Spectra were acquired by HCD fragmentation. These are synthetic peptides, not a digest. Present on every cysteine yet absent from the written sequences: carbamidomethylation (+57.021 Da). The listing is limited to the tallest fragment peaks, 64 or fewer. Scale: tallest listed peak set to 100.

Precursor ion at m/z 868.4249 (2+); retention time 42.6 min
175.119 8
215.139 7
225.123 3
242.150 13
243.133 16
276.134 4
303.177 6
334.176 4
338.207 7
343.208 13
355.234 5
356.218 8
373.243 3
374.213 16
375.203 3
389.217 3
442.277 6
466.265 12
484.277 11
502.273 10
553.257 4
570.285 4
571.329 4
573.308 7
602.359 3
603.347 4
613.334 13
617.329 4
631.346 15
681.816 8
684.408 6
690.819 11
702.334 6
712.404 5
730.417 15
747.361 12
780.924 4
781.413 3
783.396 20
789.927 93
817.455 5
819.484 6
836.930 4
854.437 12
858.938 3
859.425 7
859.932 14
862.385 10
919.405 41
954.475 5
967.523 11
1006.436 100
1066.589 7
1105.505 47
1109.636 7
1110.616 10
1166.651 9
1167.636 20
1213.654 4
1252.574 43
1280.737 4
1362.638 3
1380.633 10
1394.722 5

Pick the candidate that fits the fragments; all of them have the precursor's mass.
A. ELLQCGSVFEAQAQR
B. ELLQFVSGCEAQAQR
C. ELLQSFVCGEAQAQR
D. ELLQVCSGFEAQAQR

B - ELLQFVSGCEAQAQR. For the b and y ions, the match counts are 13 for A, 20 for B, 15 for C and 13 for D.

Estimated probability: 99%
Fragment assignments: 175.119: y(1) +R, 303.177: y(2) +Q, 374.213: y(3) +A, 502.273: y(4) +Q, 573.308: y(5) +A, 862.385: y(7) +CE, 919.405: y(8) +G, 1006.436: y(9) +S, 1105.505: y(10) +V, 553.257: y(10) 2+, 1252.574: y(11) +F, 1380.633: y(12) +Q, 690.819: y(12) 2+, 747.361: y(13) 2+ +L, 243.133: b(2) +EL, 356.218: b(3) +L, 484.277: b(4) +Q, 631.346: b(5) +F, 730.417: b(6) +V, 1362.638: b(12), 681.816: y(12)-H2O 2+, 225.123: b(2)-H2O, 338.207: b(3)-H2O, 466.265: b(4)-H2O, 613.334: b(5)-H2O, 712.404: b(6)-H2O, 215.139: a(2), 603.347: a(5), 859.425: precursor-H2O 2+, 242.150: LQ internal, 276.134: QF internal, 334.176: FVS internal, 355.234: LLQ internal, 375.203: QFV internal, 389.217: LQF internal, 859.932: precursor-H2O 2+ 13C